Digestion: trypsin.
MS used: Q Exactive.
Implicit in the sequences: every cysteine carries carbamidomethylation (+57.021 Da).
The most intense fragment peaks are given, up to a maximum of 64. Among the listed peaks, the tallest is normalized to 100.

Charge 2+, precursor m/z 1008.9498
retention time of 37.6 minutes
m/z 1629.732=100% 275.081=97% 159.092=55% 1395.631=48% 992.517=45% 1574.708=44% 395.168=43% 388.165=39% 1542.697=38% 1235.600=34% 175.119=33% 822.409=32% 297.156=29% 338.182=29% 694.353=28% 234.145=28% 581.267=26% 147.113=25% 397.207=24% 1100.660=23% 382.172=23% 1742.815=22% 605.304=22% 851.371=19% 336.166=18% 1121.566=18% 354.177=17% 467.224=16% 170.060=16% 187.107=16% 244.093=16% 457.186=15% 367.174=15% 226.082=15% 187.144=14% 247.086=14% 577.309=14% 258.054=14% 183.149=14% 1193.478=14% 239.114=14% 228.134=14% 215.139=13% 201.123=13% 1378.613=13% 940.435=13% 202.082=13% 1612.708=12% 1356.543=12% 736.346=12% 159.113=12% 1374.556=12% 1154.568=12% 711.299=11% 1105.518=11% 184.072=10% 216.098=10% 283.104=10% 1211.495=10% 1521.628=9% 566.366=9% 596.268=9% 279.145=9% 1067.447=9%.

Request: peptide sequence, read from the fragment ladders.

The 2+ precursor ion, m/z 1008.9498, has neutral mass 2015.885 Da.

y ions, from the C-terminus, starting at water plus a proton (19.018):
y1 175.119: +156.101 = R
y2 338.182: +163.063 = Y
y3 467.224: +129.042 = E
y4 581.267: +114.043 = N
y5 694.353: +113.086 = L/I
y6 822.409: +128.056 = Q
y8 992.517: +170.108 = a gap, perhaps A + V, or G + L/I
y9 1121.566: +129.049 = E
y10 1235.600: +114.034 = N
y11 1395.631: +160.031 = C(+57.02)
y12 1542.697: +147.066 = F
y13 1629.732: +87.035 = S
y14 1742.815: +113.083 = L/I
What is left from the last y ion to MH+: 274.08 = a gap, perhaps C(+57.02) + N

Beginning at a proton (1.007), read the b ions from the N-terminus:
b2 275.081: +274.074 = a gap, perhaps C(+57.02) + N
b3 388.165: +113.084 = L/I

Reading, N- to C-terminus: (274.074 Da)LSFCNE(170.108 Da)QLNEYR (unresolved stretches are given as masses). Leu and Ile weigh the same, so both are written L.

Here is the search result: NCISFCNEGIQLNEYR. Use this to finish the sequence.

274.074: NC(cam), 274.074 by calculation
170.108: GI, 170.106 by calculation
Peptide mass: 2015.883 Da (calculated).

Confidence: 99%
Fragment matches:
y1: 175.119
y2: 338.182
y3: 467.224
y4: 581.267
y5: 694.353
y6: 822.409
y8: 992.517
y9: 1121.566
y10: 1235.600
y11: 1395.631
y12: 1542.697
y13: 1629.732
y14: 1742.815
b2: 275.081
b3: 388.165
y11-NH3: 1378.613
y13-NH3: 1612.708
b2-NH3: 258.054
b4-H2O: 457.186
a2: 247.086
int(IS): 201.123
int(NE-CO): 216.098
int(NE-H2O): 226.082
int(LN): 228.134
int(NE): 244.093